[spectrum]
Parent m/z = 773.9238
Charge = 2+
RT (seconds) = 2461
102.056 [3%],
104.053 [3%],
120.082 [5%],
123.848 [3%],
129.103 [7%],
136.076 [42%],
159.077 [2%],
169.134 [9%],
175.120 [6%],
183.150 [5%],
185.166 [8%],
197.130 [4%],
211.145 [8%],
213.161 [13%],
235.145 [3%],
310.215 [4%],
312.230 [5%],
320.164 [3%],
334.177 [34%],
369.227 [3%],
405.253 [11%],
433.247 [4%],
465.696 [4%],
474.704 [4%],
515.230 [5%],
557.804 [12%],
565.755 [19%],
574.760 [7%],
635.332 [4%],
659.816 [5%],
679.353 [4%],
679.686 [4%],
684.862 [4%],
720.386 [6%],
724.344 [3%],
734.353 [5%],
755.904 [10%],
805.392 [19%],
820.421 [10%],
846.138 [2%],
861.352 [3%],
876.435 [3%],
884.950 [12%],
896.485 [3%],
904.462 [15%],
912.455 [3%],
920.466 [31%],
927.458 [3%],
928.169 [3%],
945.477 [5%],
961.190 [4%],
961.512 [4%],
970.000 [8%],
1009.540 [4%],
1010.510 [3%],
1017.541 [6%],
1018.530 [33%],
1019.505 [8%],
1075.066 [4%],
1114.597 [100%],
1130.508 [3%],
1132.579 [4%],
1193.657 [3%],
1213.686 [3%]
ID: LGYVPLVAMEEVAR (confidence 99%)
Mods: none | Elemental formula: C70H115N17O20S | Mass error: +6.8 ppm | Bonds covered: 7 of 13 | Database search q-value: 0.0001 | Protein: NADH-quinone oxidoreductase subunit E (SAMN02745219_01616, A0A1M6G3Y3)
Interpreted peaks: 102.06 is immonium E | 104.05 is immonium M | 136.08 is immonium Y | 169.13 is internal-VP-CO | 175.12 is y1 | 183.15 is internal-PL-CO | 185.17 is internal-LV-CO | 197.13 is internal-VP | 211.15 is internal-PL | 213.16 is internal-LV | 310.22 is internal-VPL | 320.16 is internal-GYV | 334.18 is b3 | 405.25 is a4 | 433.25 is b4 | 557.80 is y10^2+ | 734.35 is y6 | 805.39 is y7 | 904.46 is y8 | 1017.54 is y9 | 1114.60 is y10

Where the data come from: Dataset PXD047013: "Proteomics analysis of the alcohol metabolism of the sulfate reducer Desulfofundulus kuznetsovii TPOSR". This one is from Desulfofundulus sp. TPOSR. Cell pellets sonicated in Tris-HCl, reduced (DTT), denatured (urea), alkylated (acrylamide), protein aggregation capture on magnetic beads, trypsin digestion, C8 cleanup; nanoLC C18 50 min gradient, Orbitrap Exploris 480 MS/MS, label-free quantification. Sample details: strain: TPOSR (DSM 110707); genome: GCF_011393055.1; material: cells; treatment: lactate (20 mM) as electron donor; time: mid-exponential phase. Peptides were produced with trypsin as the protease. Acquisition details: instrument Orbitrap Exploris 480, fragmentation HCD.